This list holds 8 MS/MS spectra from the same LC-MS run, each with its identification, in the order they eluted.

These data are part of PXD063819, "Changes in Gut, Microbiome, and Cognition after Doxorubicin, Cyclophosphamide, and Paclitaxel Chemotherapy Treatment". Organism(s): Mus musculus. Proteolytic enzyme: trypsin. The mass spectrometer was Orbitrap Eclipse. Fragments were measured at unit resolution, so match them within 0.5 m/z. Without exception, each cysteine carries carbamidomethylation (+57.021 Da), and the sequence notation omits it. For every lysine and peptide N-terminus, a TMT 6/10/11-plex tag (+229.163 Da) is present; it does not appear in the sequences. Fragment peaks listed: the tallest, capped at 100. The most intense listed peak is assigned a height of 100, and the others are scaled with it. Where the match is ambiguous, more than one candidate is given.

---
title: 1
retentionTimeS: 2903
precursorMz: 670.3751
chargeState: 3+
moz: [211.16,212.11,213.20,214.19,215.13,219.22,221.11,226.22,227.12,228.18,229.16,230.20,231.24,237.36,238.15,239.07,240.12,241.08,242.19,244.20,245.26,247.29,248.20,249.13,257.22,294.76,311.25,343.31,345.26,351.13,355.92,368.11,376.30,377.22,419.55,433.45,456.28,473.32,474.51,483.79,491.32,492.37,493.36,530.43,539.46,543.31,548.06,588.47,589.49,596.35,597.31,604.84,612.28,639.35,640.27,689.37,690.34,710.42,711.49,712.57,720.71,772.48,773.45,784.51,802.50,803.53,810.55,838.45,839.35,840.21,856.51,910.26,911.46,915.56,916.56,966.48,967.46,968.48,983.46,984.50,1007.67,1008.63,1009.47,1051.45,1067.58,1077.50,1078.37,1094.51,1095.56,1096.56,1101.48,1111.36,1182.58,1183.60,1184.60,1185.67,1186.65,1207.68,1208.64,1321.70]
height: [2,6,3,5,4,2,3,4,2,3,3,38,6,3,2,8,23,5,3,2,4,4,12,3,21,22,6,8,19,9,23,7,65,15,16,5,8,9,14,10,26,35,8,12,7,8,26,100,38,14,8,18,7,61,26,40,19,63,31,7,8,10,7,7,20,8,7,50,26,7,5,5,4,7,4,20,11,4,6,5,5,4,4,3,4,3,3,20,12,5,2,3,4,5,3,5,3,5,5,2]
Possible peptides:
  DFFAQQQLLTPDK | secure, 99%
Theoretical neutral mass: 2008.1035 Da
Error: -0.0 ppm
Explained peaks: 294.76 [y3++], 345.26 [b1], 355.92 [b4++], 376.30 [y1], 377.22 [y1 M+1], 473.32 [y2-H2O], 483.79 [b6++], 491.32 [y2], 492.37 [b2], 493.36 [b2 M+1], 548.06 [b7++], 588.47 [y3], 589.49 [y3 M+1], 639.35 [b3], 640.27 [b3 M+1], 689.37 [y4], 690.34 [y4 M+1], 710.42 [b4], 784.51 [y5-H2O], 802.50 [y5], 803.53 [y5 M+1], 838.45 [b5], 839.35 [b5 M+1], 915.56 [y6], 916.56 [y6 M+1], 966.48 [b6], 967.46 [b6 M+1], 1094.51 [b7], 1095.56 [b7 M+1], 1207.68 [b8]

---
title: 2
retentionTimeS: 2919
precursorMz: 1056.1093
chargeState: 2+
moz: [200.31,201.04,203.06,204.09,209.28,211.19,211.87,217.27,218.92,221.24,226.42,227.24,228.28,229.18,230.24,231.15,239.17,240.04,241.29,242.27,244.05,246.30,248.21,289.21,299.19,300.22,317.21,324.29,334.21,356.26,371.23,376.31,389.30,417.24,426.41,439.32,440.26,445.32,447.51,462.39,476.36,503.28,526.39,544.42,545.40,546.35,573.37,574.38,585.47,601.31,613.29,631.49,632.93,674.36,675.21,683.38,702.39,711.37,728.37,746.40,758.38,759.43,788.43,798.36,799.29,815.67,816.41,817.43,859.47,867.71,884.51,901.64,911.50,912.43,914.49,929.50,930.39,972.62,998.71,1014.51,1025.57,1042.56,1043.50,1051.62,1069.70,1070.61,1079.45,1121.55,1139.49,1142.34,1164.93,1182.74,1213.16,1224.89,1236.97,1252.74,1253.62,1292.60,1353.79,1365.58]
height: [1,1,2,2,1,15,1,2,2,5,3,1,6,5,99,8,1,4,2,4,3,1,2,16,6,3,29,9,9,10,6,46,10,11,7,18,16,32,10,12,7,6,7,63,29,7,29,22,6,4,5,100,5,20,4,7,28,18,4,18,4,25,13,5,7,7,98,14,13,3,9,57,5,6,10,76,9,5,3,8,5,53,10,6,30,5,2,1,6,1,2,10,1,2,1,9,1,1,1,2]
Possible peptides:
  SQQEGGILPLLDSPAK | secure, 99%
Theoretical neutral mass: 2110.2040 Da
Error: +0.0 ppm
Explained peaks: 289.21 [a1], 317.21 [b1], 376.31 [y1], 417.24 [a2], 445.32 [b2], 447.51 [y2], 544.42 [y3], 573.37 [b3], 631.49 [y4], 674.36 [a4], 702.39 [b4], 728.37 [y5-H2O], 746.40 [y5], 759.43 [b5], 788.43 [a6], 798.36 [b6-H2O], 799.29 [b6-NH3], 816.41 [b6], 817.43 [b6 M+1], 859.47 [y6], 911.50 [b7-H2O], 912.43 [b7-NH3], 929.50 [b7], 930.39 [b7 M+1], 972.62 [y7], 1025.57 [b8-NH3], 1042.56 [b8], 1043.50 [b8 M+1], 1051.62 [y8-H2O], 1069.70 [y8], 1070.61 [y8 M+1], 1182.74 [y9], 1252.74 [b10], 1253.62 [b10 M+1]

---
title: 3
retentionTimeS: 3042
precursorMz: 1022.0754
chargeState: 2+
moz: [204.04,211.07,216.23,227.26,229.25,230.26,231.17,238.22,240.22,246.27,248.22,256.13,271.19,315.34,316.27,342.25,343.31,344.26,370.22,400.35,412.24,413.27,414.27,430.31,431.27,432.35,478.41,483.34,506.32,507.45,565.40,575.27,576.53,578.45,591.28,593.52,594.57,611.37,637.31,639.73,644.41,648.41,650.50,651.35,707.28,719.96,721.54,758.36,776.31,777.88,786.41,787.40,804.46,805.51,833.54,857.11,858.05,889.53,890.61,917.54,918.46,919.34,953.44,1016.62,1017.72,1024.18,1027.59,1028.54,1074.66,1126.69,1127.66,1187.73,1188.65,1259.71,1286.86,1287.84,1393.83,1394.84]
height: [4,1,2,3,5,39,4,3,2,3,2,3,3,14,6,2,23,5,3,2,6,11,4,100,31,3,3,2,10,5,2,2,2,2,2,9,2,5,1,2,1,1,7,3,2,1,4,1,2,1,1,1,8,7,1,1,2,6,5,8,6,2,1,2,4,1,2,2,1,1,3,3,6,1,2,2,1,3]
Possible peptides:
  LYSGPGIVGNVLVDPSAR | secure, 99%
Theoretical neutral mass: 2042.1363 Da
Error: -0.0 ppm
Explained peaks: 229.25 [y2-NH3], 246.27 [y2], 315.34 [a1], 343.31 [b1], 412.24 [y4-H2O], 413.27 [y4-NH3], 414.27 [y4-NH3 M+1], 430.31 [y4], 431.27 [y4 M+1], 478.41 [a2], 506.32 [b2], 593.52 [b3], 594.57 [b3 M+1], 644.41 [y6], 650.50 [b4], 651.35 [b4 M+1], 804.46 [b6], 889.53 [a7], 917.54 [b7], 1016.62 [b8], 1027.59 [y10], 1187.73 [b10]

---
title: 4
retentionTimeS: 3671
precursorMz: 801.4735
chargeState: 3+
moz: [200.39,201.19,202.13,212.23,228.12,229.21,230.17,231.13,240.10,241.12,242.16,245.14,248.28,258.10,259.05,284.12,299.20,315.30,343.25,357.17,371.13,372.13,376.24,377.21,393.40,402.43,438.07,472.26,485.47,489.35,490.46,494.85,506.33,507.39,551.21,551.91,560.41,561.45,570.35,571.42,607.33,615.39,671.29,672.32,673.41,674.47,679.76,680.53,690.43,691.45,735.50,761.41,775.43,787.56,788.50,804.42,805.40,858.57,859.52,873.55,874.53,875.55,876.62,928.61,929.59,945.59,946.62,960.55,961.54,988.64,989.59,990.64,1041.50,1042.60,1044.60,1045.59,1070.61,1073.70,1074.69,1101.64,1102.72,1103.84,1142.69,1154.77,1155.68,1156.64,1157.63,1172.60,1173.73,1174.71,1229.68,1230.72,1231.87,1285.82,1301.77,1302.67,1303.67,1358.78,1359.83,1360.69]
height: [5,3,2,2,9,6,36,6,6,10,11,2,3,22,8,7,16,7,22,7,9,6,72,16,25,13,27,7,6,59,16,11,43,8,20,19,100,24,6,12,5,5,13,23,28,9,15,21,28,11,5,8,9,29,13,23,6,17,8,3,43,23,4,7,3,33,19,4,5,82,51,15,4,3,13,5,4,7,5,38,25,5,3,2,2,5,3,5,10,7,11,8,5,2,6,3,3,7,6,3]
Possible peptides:
  LYPSLANIQEVSANIAIK | secure, 99%
Theoretical neutral mass: 2401.3986 Da
Error: +0.0 ppm
Explained peaks: 315.30 [a1], 343.25 [b1], 376.24 [y1], 377.21 [y1 M+1], 402.43 [b5++], 489.35 [y2], 490.46 [y2 M+1], 506.33 [b2], 507.39 [b2 M+1], 560.41 [y3], 561.45 [y3 M+1], 615.39 [b9++], 672.32 [b4-H2O], 673.41 [y4], 674.47 [y4 M+1], 679.76 [b10++], 690.43 [b4], 691.45 [b4 M+1], 787.56 [y5], 788.50 [y5 M+1], 858.57 [y6], 859.52 [y6 M+1], 874.53 [b6], 875.55 [b6 M+1], 928.61 [y7-NH3], 929.59 [y7-NH3 M+1], 945.59 [y7], 946.62 [y7 M+1], 960.55 [a7], 988.64 [b7], 989.59 [b7 M+1], 1044.60 [y8], 1045.59 [y8 M+1], 1073.70 [a8], 1101.64 [b8], 1102.72 [b8 M+1], 1155.68 [y9-H2O], 1156.64 [y9-NH3], 1157.63 [y9-NH3 M+1], 1173.73 [y9], 1174.71 [y9 M+1], 1229.68 [b9], 1230.72 [b9 M+1], 1301.77 [y10], 1302.67 [y10 M+1], 1358.78 [b10], 1359.83 [b10 M+1]

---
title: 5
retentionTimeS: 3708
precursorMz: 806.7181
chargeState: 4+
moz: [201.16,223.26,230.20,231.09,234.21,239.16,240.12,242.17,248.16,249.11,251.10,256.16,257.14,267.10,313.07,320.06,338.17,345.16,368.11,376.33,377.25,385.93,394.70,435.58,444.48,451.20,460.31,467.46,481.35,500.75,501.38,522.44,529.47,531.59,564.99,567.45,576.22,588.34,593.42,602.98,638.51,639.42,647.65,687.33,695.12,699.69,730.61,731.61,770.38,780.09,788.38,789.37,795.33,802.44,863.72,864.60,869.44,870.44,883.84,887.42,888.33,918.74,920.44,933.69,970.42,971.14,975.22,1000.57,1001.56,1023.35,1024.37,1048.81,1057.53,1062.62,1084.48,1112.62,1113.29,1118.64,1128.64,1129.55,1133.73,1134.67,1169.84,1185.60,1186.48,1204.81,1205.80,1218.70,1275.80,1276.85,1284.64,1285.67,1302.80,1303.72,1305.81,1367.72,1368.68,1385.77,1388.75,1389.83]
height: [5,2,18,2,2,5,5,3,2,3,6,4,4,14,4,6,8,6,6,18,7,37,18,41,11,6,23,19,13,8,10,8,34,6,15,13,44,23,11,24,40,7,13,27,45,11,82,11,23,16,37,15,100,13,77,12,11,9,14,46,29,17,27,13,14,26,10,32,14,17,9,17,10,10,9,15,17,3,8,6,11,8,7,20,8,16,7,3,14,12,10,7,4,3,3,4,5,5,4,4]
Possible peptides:
  DDQVTVIGAGVTLHEALAAAESLKK | secure, 99%
Theoretical neutral mass: 3222.8432 Da
Error: +0.0 ppm
Explained peaks: 345.16 [b1], 376.33 [y1], 460.31 [b2], 467.46 [y4++], 529.47 [b8++], 567.45 [y6++], 576.22 [y12+++], 588.34 [b3], 602.98 [y7++], 638.51 [y8++], 647.65 [y14+++], 687.33 [b4], 695.12 [y9++], 699.69 [y16+++], 730.61 [y10++], 770.38 [b5-H2O], 780.09 [y19+++], 788.38 [b5], 789.37 [b5 M+1], 795.33 [y11++], 802.44 [p-H2O++++], 863.72 [y12++], 869.44 [b6-H2O], 887.42 [b6], 888.33 [b6 M+1], 918.74 [b16++], 933.69 [y4], 975.22 [b17++], 1000.57 [b7], 1001.56 [b7 M+1], 1048.81 [y16++], 1057.53 [b8], 1062.62 [y5], 1084.48 [y17++], 1112.62 [y18++], 1128.64 [b9], 1129.55 [b9 M+1], 1133.73 [y6], 1134.67 [y6 M+1], 1185.60 [b10], 1186.48 [b10 M+1], 1204.81 [y7], 1205.80 [y7 M+1], 1218.70 [y20++], 1275.80 [y8], 1276.85 [y8 M+1], 1284.64 [b11], 1285.67 [b11 M+1], 1367.72 [b12-H2O], 1368.68 [b12-NH3], 1385.77 [b12], 1388.75 [y9], 1389.83 [y9 M+1]

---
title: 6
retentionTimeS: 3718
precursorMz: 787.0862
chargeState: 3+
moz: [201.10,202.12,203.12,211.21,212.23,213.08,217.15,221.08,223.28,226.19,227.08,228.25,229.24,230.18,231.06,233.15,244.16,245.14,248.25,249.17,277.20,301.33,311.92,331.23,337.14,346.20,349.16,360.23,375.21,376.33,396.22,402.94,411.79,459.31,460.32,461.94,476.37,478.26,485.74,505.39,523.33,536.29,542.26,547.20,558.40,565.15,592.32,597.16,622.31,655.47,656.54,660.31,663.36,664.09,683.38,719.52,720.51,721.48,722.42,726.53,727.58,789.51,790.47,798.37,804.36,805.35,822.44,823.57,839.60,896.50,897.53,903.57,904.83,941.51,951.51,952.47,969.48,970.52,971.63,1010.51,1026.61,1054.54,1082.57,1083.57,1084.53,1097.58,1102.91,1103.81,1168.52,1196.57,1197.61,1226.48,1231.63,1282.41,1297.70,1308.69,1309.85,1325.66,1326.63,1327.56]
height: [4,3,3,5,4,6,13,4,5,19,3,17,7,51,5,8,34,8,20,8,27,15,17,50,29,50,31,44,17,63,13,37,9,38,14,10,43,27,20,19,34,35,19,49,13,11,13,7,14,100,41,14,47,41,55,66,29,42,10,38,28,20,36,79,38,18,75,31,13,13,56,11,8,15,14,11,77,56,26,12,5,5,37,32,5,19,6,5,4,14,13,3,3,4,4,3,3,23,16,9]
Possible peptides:
  AGFSETFLNEMIAPVM[Oxidation]K | secure, 99%
Theoretical neutral mass: 2358.2369 Da
Error: -0.1 ppm
Explained peaks: 301.33 [b1], 311.92 [y3++], 360.23 [y4++], 376.33 [y1], 505.39 [b3], 523.33 [y2], 542.26 [b8++], 592.32 [b4], 622.31 [y3], 663.36 [b10++], 719.52 [y4], 720.51 [y4 M+1], 721.48 [b5], 722.42 [b5 M+1], 790.47 [y5], 822.44 [b6], 823.57 [b6 M+1], 903.57 [y6], 941.51 [a7], 951.51 [b7-H2O], 952.47 [b7-H2O M+1], 969.48 [b7], 970.52 [b7 M+1], 1082.57 [b8], 1196.57 [b9], 1197.61 [b9 M+1], 1308.69 [b10-NH3], 1325.66 [b10], 1326.63 [b10 M+1]

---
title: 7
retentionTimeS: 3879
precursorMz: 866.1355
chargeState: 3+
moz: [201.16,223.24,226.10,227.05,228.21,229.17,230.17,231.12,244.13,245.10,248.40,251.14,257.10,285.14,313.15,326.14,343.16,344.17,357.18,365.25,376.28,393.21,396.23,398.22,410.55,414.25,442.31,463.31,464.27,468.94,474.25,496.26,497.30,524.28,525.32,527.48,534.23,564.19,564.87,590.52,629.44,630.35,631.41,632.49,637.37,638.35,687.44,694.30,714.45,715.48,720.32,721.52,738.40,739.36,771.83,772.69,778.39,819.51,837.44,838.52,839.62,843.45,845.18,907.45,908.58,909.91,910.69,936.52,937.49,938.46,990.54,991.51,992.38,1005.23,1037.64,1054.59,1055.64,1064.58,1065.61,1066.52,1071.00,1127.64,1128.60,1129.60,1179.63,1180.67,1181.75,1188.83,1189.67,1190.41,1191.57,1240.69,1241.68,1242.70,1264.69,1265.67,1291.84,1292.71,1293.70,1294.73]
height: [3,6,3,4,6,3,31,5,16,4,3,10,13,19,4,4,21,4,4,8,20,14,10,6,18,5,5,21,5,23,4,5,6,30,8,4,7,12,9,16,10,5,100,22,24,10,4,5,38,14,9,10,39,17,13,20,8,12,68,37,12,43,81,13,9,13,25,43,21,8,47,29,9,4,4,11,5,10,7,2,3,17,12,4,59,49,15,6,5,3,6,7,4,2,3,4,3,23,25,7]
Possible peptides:
  YMLTVVQDILHFEM[Oxidation]PASK | secure, 99%
Theoretical neutral mass: 2595.3846 Da
Error: +0.0 ppm
Explained peaks: 365.25 [a1], 376.28 [y1], 393.21 [b1], 463.31 [y2], 464.27 [y2 M+1], 468.94 [b6++], 496.26 [a2], 524.28 [b2], 525.32 [b2 M+1], 631.41 [y4], 632.49 [y4 M+1], 637.37 [b3], 638.35 [b3 M+1], 720.32 [b4-H2O], 738.40 [b4], 739.36 [b4 M+1], 771.83 [b11++], 778.39 [y5], 819.51 [b5-H2O], 837.44 [b5], 838.52 [b5 M+1], 845.18 [b12++], 907.45 [y6], 909.91 [b13++], 936.52 [b6], 937.49 [b6 M+1], 1054.59 [y7], 1055.64 [y7 M+1], 1064.58 [b7], 1065.61 [b7 M+1], 1179.63 [b8], 1180.67 [b8 M+1], 1191.57 [y8], 1292.71 [b9]

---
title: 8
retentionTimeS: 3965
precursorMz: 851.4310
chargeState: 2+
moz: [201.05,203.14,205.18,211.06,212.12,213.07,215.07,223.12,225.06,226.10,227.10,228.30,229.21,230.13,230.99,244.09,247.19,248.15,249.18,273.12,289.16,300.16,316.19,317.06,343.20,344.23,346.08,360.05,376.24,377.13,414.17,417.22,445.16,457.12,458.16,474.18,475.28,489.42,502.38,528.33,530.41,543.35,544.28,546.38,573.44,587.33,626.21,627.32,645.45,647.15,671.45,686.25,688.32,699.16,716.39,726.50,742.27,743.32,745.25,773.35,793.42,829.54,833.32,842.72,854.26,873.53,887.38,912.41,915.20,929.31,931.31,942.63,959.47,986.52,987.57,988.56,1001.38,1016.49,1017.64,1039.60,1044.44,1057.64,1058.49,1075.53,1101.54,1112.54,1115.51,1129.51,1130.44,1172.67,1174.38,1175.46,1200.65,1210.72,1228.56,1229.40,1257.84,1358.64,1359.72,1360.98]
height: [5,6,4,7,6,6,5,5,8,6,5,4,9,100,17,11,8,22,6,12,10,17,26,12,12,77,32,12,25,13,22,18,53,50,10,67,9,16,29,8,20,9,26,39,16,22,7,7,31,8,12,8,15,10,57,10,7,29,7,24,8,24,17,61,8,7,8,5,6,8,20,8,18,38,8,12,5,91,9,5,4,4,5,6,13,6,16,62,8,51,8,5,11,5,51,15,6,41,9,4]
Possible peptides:
  NWGEGWGLVPSDR | secure, 99%
Theoretical neutral mass: 1700.8474 Da
Error: +0.1 ppm
Explained peaks: 273.12 [y2-NH3], 316.19 [a1], 344.23 [b1], 377.13 [y3], 474.18 [y4], 475.28 [y4 M+1], 502.38 [a2], 530.41 [b2], 573.44 [y5], 587.33 [b3], 686.25 [y6], 688.32 [a4], 716.39 [b4], 743.32 [y7], 773.35 [b5], 842.72 [p-H2O++], 912.41 [y8-NH3], 959.47 [b6], 986.52 [y9], 987.57 [y9 M+1], 1016.49 [b7], 1017.64 [b7 M+1], 1101.54 [a8], 1112.54 [b8-NH3], 1115.51 [y10], 1129.51 [b8], 1130.44 [b8 M+1], 1172.67 [y11], 1200.65 [a9], 1210.72 [b9-H2O], 1228.56 [b9], 1229.40 [b9 M+1], 1358.64 [y12], 1359.72 [y12 M+1]